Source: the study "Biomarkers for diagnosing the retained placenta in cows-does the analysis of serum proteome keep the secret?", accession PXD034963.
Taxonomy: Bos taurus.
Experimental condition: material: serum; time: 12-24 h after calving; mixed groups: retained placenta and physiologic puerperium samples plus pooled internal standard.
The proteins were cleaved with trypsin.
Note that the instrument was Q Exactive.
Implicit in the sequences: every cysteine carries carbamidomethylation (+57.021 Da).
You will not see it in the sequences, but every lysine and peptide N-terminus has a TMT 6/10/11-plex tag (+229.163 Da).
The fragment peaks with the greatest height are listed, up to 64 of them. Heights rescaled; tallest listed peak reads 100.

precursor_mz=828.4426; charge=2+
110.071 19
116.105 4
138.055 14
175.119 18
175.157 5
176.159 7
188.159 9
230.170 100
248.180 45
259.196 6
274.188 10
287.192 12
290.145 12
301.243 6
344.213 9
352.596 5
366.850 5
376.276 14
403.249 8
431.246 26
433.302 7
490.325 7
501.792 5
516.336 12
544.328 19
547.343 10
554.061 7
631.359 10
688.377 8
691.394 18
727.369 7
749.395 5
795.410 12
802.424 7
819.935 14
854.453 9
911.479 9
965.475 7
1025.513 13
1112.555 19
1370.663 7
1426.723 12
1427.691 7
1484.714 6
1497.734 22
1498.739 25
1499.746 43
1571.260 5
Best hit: GGSISGGGYGSGGGK
Est. probability: 99%
Chemical formula: C64[13C]8H116N18[15N]2O24
Monoisotopic mass: 1654.8680 Da
Matched intensity: 51%
Cleavages seen: 13 of 14
Taxon: Homo sapiens
Precursor neutral mass: 1654.871 Da
Fragment assignments: 230.170 = intact tag, 431.246 = b3, 1112.555 = y11, 544.328 = b4, 691.394 = y6, 819.935 = precursor-NH3++, 376.276 = y1, 1025.513 = y10, 287.192 = b1, 516.336 = a4, 547.343 = y4, 631.359 = b5, 911.479 = y8, 854.453 = y7, 344.213 = b2, 403.249 = a3, 688.377 = b6, 490.325 = y3, 433.302 = y2, 802.424 = b8, 965.475 = b9, 259.196 = a1